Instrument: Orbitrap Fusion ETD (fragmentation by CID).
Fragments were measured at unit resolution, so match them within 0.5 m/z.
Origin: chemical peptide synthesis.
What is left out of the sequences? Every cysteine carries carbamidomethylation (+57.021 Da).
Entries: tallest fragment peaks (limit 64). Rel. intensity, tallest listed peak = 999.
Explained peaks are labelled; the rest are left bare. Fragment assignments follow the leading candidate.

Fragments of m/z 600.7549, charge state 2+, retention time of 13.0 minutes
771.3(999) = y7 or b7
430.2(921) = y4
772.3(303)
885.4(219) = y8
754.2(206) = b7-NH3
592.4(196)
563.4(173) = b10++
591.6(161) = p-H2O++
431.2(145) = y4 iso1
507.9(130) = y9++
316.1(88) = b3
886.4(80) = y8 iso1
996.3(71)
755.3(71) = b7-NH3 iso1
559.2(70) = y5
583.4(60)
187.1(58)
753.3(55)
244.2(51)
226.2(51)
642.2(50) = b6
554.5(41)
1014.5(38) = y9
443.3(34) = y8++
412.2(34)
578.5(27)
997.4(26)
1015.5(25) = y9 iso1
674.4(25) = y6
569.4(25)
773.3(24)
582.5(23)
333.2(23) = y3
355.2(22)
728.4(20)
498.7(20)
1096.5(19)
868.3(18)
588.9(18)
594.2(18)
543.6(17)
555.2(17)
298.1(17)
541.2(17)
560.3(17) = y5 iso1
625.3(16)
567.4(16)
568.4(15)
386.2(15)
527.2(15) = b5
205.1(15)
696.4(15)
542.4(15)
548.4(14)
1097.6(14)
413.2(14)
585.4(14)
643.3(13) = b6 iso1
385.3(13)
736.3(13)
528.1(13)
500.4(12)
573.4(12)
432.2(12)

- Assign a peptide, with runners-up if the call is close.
  DAENPDEPKEG (firm)

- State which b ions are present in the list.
  b3, b5, b6 and b10.

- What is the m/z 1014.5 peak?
  The signal at m/z 1014.5 corresponds to y9, namely the last 9 residues (ENPDEPKEG), charge 1+.